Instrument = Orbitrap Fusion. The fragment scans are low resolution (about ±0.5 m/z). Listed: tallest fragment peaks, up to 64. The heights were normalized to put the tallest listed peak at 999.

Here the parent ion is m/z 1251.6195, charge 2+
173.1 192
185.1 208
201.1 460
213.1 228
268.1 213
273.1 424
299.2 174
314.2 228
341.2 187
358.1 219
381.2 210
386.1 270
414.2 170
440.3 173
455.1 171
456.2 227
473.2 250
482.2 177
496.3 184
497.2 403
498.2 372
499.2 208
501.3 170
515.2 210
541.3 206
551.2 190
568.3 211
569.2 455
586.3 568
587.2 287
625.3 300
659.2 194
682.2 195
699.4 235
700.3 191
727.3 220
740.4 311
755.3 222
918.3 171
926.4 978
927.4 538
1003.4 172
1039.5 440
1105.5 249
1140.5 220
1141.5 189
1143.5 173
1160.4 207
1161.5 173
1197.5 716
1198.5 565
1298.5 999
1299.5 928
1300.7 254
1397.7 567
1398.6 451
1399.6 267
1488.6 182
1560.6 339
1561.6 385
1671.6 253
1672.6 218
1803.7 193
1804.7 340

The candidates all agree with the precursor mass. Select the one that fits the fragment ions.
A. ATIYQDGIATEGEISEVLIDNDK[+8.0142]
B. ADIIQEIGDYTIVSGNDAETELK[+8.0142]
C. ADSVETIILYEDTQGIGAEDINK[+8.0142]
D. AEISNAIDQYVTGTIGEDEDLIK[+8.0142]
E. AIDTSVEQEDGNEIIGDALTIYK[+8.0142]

D

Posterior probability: 99%
Identified fragments: {"y12": 1298.5, "y8": 926.4, "y12 iso1": 1299.5, "y11": 1197.5, "b6": 586.3, "y13": 1397.7, "y11 iso1": 1198.5, "y8 iso1": 927.4, "b2": 201.1, "b6-NH3": 569.2, "y13 iso1": 1398.6, "y9": 1039.5, "b5-H2O": 497.2, "y14 iso1": 1561.6, "y14": 1560.6, "y6": 740.4, "y5": 625.3, "b6 iso1": 587.2, "b10": 1105.5, "b7": 699.4, "b3": 314.2, "y10": 1140.5, "y2": 268.1, "b6-H2O": 568.3, "y3": 381.2, "b5": 515.2, "b7-NH3": 682.2, "y16": 1803.7, "a2": 173.1, "y10 iso1": 1141.5, "y4": 496.3}